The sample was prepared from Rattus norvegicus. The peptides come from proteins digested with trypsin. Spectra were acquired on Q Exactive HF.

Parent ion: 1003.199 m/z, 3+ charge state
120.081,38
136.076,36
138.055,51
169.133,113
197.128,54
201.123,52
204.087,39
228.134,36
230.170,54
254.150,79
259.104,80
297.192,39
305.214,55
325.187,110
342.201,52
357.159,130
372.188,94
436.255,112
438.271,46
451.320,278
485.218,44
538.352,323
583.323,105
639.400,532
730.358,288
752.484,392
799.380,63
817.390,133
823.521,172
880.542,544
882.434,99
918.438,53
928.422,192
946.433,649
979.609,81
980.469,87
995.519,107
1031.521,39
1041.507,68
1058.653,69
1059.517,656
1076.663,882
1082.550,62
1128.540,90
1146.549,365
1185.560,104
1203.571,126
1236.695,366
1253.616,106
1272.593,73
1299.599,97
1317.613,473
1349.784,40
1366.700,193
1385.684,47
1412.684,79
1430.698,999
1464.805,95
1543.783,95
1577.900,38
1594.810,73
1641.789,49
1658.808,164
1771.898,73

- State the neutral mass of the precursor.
  The value is 3006.575 Da, the product of (m/z − 1.00728) and 3.

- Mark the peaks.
  y1 +K(tmtpro) 451.320
y2 +S 538.352
y3 +T 639.400
y4 +L 752.484
y5 +A 823.521
y6 +G 880.542
y7 +V 979.609
y8 +P 1076.663
y9 +C(cam) 1236.695
y10 +I 1349.784
y11 +D 1464.805
y12 +I 1577.900
b1 +(tmtpro)-M 436.255
b2 +F 583.323
b3 +M(ox) 730.358
b4 +S 817.390
b5 +E 946.433
b6 +L 1059.517
b7 +S 1146.549
b8 +G 1203.571
b9 +N 1317.613
b10 +I 1430.698
b11 +I 1543.783
b12 +D 1658.808
b13 +I 1771.898
y8-H2O 1058.653
b4-H2O 799.380
b5-CH4SO 882.434
b5-H2O 928.422
b6-CH4SO 995.519
b6-H2O 1041.507
b7-CH4SO 1082.550
b7-H2O 1128.540
b8-H2O 1185.560
b9-CH4SO 1253.616
b9-H2O 1299.599
b10-CH4SO 1366.700
b10-H2O 1412.684
b12-CH4SO 1594.810
b12-NH3 1641.789
a5 918.438
a6 1031.521
PV-CO internal 169.133
PV internal 197.128
LS internal 201.123
NI internal 228.134
PVG internal 254.150
SGN internal 259.104
PVGA internal 325.187
IID internal 342.201
C(cam)PV internal 357.159
LSGN internal 372.188
PVGAL internal 438.271
F immonium 120.081
tag ion 305.214

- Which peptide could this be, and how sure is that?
  (tmtpro)-MFM(ox)SELSGNIIDIC(cam)PVGALTSK(tmtpro), firm, 99%

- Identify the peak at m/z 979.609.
  You are looking at y7 at m/z 979.609, which corresponds to the last 7 residues (VGALTSK), charge 1+.

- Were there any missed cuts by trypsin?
  None.

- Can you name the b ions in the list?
  b1, b2, b3, b4, b5, b6, b7, b8, b9, b10, b11, b12 and b13.